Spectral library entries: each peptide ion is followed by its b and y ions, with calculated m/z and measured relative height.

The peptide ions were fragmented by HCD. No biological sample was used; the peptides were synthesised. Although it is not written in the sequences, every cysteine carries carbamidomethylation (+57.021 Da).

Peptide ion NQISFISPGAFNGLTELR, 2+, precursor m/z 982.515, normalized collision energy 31
175.119 70 y(1)+
243.109 869 b(2)+
288.203 110 y(2)+
356.193 410 b(3)+
443.225 100 b(4)+
518.293 40 y(4)+
587.814 40 y(11)++
590.293 60 b(5)+
631.330 20 y(12)++
688.399 50 y(6)+
703.377 50 b(6)+
790.409 30 b(7)+
802.442 50 y(7)+
949.510 80 y(8)+
1020.547 30 y(9)+
1077.569 90 y(10)+
1174.621 919 y(11)+
1261.654 999 y(12)+
1374.738 300 y(13)+
1521.806 160 y(14)+
1608.838 330 y(15)+
1721.922 80 y(16)+

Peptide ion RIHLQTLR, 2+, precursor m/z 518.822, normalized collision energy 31
175.119 999 y(1)+
270.192 60 b(2)+
288.203 50 y(2)+
324.701 140 b(5)++
375.224 220 b(6)++
384.230 220 y(6)++
389.251 50 y(3)+
407.251 80 b(3)+
431.767 30 b(7)++
440.772 100 y(7)++
517.309 100 y(4)+
520.335 80 b(4)+
630.393 150 y(5)+
648.394 130 b(5)+
749.442 120 b(6)+
767.452 300 y(6)+
862.526 350 b(7)+
880.536 360 y(7)+

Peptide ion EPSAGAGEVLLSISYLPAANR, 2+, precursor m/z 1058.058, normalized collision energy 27
175.119 50 y(1)+
227.103 20 b(2)+
289.162 60 y(2)+
314.135 20 b(3)+
360.199 50 y(3)+
385.172 20 b(4)+
431.236 40 y(4)+
442.193 40 b(5)+
513.230 90 b(6)+
528.289 999 y(5)+
570.252 60 b(7)+
641.373 260 y(6)+
699.294 100 b(8)+
798.363 140 b(9)+
804.436 170 y(7)+
891.468 599 y(8)+
911.447 110 b(10)+
993.536 30 y(20)++
1004.552 240 y(9)+
1024.531 120 b(11)+
1091.584 729 y(10)+
1111.563 40 b(12)+
1204.668 450 y(11)+
1224.647 20 b(13)+
1317.753 460 y(12)+
1416.821 250 y(13)+
1474.742 10 b(15)+
1545.864 60 y(14)+
1587.826 40 b(16)+
1602.885 210 y(15)+
1673.922 40 y(16)+
1730.944 100 y(17)+
1801.981 20 y(18)+
1889.013 30 y(19)+

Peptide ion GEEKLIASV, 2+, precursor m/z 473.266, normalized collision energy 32
118.086 639 y(1)+
187.071 270 b(2)+
205.118 999 y(2)+
276.155 70 y(3)+
316.114 90 b(3)+
444.209 150 b(4)+
557.293 460 b(5)+
630.419 80 y(6)+
670.377 290 b(6)+
741.414 340 b(7)+
759.461 110 y(7)+
828.446 130 b(8)+

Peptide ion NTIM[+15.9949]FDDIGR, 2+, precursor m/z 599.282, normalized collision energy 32
175.119 80 y(1)+
216.098 500 b(2)+
232.140 140 y(2)+
329.182 140 b(3)+
345.224 509 y(3)+
435.195 110 y(7)++
460.251 330 y(4)+
476.217 50 b(4)+
491.737 90 y(8)++
542.261 10 y(9)++
575.278 350 y(5)+
722.347 999 y(6)+
869.382 899 y(7)+
982.466 250 y(8)+

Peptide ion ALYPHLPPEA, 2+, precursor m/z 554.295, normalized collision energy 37
185.128 220 b(2)+
219.098 10 y(2)+
316.150 220 y(3)+
348.197 190 b(6)++
413.203 999 y(4)+
445.245 40 b(4)+
526.287 40 y(5)+
582.303 60 b(5)+
663.346 40 y(6)+
695.388 160 b(6)+
760.399 80 y(7)+
792.440 30 b(7)+
923.462 40 y(8)+

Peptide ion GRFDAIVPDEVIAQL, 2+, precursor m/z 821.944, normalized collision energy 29
132.102 10 y(1)+
260.160 180 y(2)+
331.198 120 y(3)+
444.282 40 y(4)+
476.225 60 b(4)+
543.350 10 y(5)+
547.262 50 b(5)+
550.772 170 b(10)++
600.306 230 b(11)++
656.848 60 b(12)++
660.346 200 b(6)+
692.367 30 b(13)++
759.415 999 b(7)+
884.472 150 y(8)+
971.495 80 b(9)+
983.541 20 y(9)+
1100.537 340 b(10)+
1199.605 519 b(11)+
1312.690 330 b(12)+
1383.727 310 b(13)+

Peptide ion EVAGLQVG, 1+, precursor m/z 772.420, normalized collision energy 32
229.118 446 b(2)+
300.155 292 b(3)+
303.166 446 y(3)+
357.177 999 b(4)+
416.250 46 y(4)+
470.261 845 b(5)+
544.309 61 y(6)+
598.320 584 b(6)+
697.388 184 b(7)+

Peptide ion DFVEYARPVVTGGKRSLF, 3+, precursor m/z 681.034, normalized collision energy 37
166.086 220 y(1)+
263.103 659 b(2)+
279.170 30 y(2)+
354.214 10 y(6)++
362.171 50 b(3)+
382.724 30 y(7)++
433.248 50 y(8)++
491.214 30 b(4)+
522.303 30 y(4)+
580.843 30 y(11)++
650.398 60 y(5)+
658.893 50 y(12)++
694.412 220 y(13)++
707.420 60 y(6)+
764.441 150 y(7)+
775.944 529 y(14)++
840.465 999 y(15)++
865.489 240 y(8)+
889.999 649 y(16)++
964.557 80 y(9)+
1160.679 200 y(11)+
1176.605 20 b(10)+

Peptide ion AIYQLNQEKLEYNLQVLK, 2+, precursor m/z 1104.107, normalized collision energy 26
147.113 110 y(1)+
185.128 110 b(2)+
260.197 360 y(2)+
348.192 130 b(3)+
359.265 360 y(3)+
476.250 460 b(4)+
487.324 230 y(4)+
589.334 240 b(5)+
600.408 150 y(5)+
665.854 80 b(11)++
703.377 110 b(6)+
714.451 220 y(6)+
747.385 110 b(12)++
804.407 340 b(13)++
809.944 120 y(13)++
831.436 180 b(7)+
860.949 340 b(14)++
866.486 220 y(14)++
877.514 390 y(7)+
924.978 300 b(15)++
930.515 350 y(15)++
960.479 220 b(8)+
974.512 410 b(16)++
1006.557 300 y(8)+
1012.047 999 y(16)++
1088.573 70 b(9)+
1119.641 430 y(9)+
1201.658 290 b(10)+
1247.736 280 y(10)+
1330.700 410 b(11)+
1376.778 350 y(11)+
1493.763 190 b(12)+
1504.837 210 y(12)+
1607.806 110 b(13)+
1618.880 549 y(13)+
1720.891 160 b(14)+
1731.964 200 y(14)+
1848.949 120 b(15)+
1948.017 80 b(16)+

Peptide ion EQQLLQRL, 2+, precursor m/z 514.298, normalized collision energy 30
132.102 40 y(1)+
258.108 130 b(2)+
265.176 10 y(4)++
288.203 220 y(2)+
385.748 20 y(6)++
386.167 70 b(3)+
416.262 629 y(3)+
499.251 30 b(4)+
529.346 999 y(4)+
642.430 649 y(5)+
770.488 759 y(6)+

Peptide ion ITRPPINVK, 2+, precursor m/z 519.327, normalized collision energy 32
147.113 450 y(1)+
215.139 50 b(2)+
246.181 240 y(2)+
283.176 50 b(5)++
339.719 40 b(6)++
360.224 120 y(3)+
371.240 280 b(3)+
396.740 300 b(7)++
412.261 20 y(7)++
446.274 80 b(8)++
462.785 50 y(8)++
468.293 20 b(4)+
565.346 20 b(5)+
570.361 20 y(5)+
667.414 280 y(6)+
678.430 380 b(6)+
792.473 999 b(7)+
823.515 50 y(7)+
891.541 270 b(8)+
924.562 110 y(8)+

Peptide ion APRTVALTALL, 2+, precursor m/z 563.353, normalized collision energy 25
132.102 50 y(1)+
245.186 330 y(2)+
316.223 40 y(3)+
355.221 20 b(7)++
405.745 300 b(8)++
417.271 30 y(4)+
441.264 749 b(9)++
497.806 230 b(10)++
525.314 40 b(5)+
596.352 50 b(6)+
709.436 130 b(7)+
810.483 180 b(8)+
881.520 999 b(9)+
994.604 110 b(10)+

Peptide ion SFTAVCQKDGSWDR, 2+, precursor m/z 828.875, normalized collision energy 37
175.119 519 y(1)+
235.108 370 b(2)+
290.146 50 y(2)+
336.155 370 b(3)+
407.193 180 b(4)+
576.249 190 y(9)++
620.279 999 y(5)+
625.783 180 y(10)++
661.301 40 y(11)++
711.825 50 y(12)++
735.306 380 y(6)+
785.359 50 y(13)++
863.401 260 y(7)+
991.459 230 y(8)+
1151.490 659 y(9)+
1250.558 280 y(10)+
1321.595 70 y(11)+